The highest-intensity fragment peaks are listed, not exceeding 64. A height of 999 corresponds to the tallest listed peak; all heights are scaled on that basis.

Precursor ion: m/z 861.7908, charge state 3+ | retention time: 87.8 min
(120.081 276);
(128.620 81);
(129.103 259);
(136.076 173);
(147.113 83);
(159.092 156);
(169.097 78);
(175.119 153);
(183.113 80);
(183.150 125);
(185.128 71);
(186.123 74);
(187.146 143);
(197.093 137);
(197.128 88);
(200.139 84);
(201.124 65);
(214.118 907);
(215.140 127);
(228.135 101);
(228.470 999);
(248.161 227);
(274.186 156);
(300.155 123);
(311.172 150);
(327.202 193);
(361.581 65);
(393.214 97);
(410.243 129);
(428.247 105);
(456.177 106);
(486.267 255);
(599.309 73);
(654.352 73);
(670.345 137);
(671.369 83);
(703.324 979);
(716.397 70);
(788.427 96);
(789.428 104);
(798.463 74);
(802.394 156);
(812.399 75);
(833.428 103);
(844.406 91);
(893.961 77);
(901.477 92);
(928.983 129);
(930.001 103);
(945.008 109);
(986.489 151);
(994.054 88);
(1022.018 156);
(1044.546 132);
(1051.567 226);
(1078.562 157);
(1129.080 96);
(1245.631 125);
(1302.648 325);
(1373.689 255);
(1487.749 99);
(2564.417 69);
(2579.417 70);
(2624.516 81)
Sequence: VNLTLADLEQLAGSDLKVPNEDTK (99%)
Modified residues: none; Chemical formula: C111H187N29O41; Explained intensity: 53%; Bond coverage: 13 of 23; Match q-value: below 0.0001; From protein: Nucleolar protein 8 (NOL8, Q76FK4); Residues: 484-507; Order not shown by the fragments: V1-N2, L8-L11, S14-K17, P19-D22
Peak assignments: y6 703.324 | b2 214.118 | y12 1302.648 | y1-H2O 129.103 | y13 1373.689 | y2 248.161 | b3 327.202 | y20^2 1078.562 | y19^2 1022.018 | y7 802.394 | y18^2 986.489 | int(VPN) 311.172 | int(LT-CO) 187.146 | b2-NH3 197.093 | b4-H2O 410.243 | y17^2 928.983 | int(LT) 215.140 | y11 1245.631 | int(LAD) 300.155 | b4 428.247 | int(NL) 228.135 | y21^2 1129.080 | int(VP) 197.128 | int(NL-CO) 200.139 | y1 147.113 | a2 186.123 | int(LA) 185.128

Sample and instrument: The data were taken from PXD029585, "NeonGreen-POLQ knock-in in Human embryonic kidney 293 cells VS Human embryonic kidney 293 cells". Sample from Homo sapiens. Experimental condition: strain: HEK-293T; material: nuclear extract; extract: mNeonGreen-Trap immunoprecipitation. The digesting enzyme was trypsin. Instrument: Orbitrap Exploris 480, HCD.